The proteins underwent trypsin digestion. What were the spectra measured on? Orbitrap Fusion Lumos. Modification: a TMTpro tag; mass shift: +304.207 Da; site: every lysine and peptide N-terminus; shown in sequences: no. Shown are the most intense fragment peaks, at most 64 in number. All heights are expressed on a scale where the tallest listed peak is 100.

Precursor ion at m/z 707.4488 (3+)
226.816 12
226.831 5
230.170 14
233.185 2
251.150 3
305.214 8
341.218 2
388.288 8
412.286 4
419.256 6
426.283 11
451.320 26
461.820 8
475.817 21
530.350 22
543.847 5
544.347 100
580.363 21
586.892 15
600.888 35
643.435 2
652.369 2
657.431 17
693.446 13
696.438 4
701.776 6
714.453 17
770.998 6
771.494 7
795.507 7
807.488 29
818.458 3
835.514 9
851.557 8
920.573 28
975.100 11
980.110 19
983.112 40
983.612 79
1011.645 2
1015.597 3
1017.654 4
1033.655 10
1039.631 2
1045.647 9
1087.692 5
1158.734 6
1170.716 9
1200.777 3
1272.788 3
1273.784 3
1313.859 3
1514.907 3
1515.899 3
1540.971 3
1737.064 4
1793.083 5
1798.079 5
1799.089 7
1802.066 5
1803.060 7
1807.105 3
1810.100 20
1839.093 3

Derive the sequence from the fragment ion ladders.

The precursor sits at m/z 707.4488 with charge 3+, so the neutral mass is 2119.325 Da.

Take water plus a proton (19.018) as the start and read the y series from the C-terminus:
y1 451.320: +432.302 = K(+304.21)
y2 580.363: +129.043 = E
y3 693.446: +113.083 = L/I
y4 807.488: +114.042 = N
y5 920.573: +113.085 = L/I
y6 1033.655: +113.082 = L/I
y7 1170.716: +137.061 = H
From the last y ion up to MH+: 949.62 = a gap of unknown composition

b-ion series, N-terminus onward, starting at 1.007 (a proton):
b1 419.256: +418.249 = N with the terminal +304.21
b2 851.557: +432.301 = K(+304.21)
b4 1087.692: +236.135 = possibly H + V
b5 1200.777: +113.085 = L/I
b6 1313.859: +113.082 = L/I
b8 1540.971: +227.112 = possibly L/I + N, or Q + V
From the last b ion up to MH+ less water: 561.35 = possibly E + K(+304.21)

Joining the ladders at b 851.557 and y 1170.716: 99.07 = V

The peptide in the match is NKVHIINLEK, at 2119.330 Da by calculation. The mass differences alone cannot distinguish L from I.

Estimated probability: 0.99
Interpreted peaks:
451.320: y1
580.363: y2
693.446: y3
807.488: y4
920.573: y5
1033.655: y6
1170.716: y7
419.256: b1
851.557: b2
426.283: b2++
475.817: b3++
1087.692: b4
544.347: b4++
1200.777: b5
600.888: b5++
1313.859: b6
657.431: b6++
714.453: b7++
1540.971: b8
770.998: b8++
835.514: b9++
701.776: p-NH3+++
251.150: internal-HI
341.218: internal-IIN
305.214: whole tag
771.494: b8++ isotope